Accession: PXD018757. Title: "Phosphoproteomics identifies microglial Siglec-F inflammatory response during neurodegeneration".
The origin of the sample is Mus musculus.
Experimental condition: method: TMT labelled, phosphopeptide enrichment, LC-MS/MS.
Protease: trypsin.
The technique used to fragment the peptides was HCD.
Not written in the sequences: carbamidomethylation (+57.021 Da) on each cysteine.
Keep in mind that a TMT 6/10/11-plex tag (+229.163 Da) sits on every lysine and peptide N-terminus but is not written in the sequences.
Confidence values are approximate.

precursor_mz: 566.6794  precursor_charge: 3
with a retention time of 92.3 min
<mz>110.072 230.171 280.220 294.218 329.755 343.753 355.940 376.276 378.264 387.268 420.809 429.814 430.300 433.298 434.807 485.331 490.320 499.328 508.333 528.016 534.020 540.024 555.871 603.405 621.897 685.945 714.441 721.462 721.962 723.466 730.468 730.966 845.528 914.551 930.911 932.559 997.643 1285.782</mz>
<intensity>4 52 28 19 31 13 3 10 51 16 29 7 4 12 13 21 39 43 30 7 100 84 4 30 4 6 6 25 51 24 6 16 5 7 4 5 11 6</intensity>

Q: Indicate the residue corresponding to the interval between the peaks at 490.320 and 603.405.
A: Between the peaks lies a gap of 113.085, matching leucine or isoleucine (L/I), for which the residue mass is 113.084.

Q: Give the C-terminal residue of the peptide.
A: Residue: lysine (K).

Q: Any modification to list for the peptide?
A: The answer is yes: phosphorylation on S3.

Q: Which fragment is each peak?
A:
376.276  y1 +K
433.298  y2 +G
490.320  y3 +G
603.405  y4 +L
845.528  y6 +LE
294.218  b1^2+ +K
343.753  b2^2+ +V
714.441  y5-18
914.551  y7-98
378.264  b3-98^2+
434.807  b4-98^2+
997.643  b5-98
499.328  b5-98^2+
555.871  b6-98^2+
534.020  precursor-98^3+
230.171  tag ion

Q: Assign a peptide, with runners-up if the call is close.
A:
- KVS(ph)LELGGK (99%)

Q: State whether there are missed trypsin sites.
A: After K1; 1 in total.

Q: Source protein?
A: Cytosolic 10-formyltetrahydrofolate dehydrogenase (Aldh1l1, Q8R0Y6), residues 669 to 677 (shared; other genes: 1).

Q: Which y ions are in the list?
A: y1, y2, y3, y4 and y6.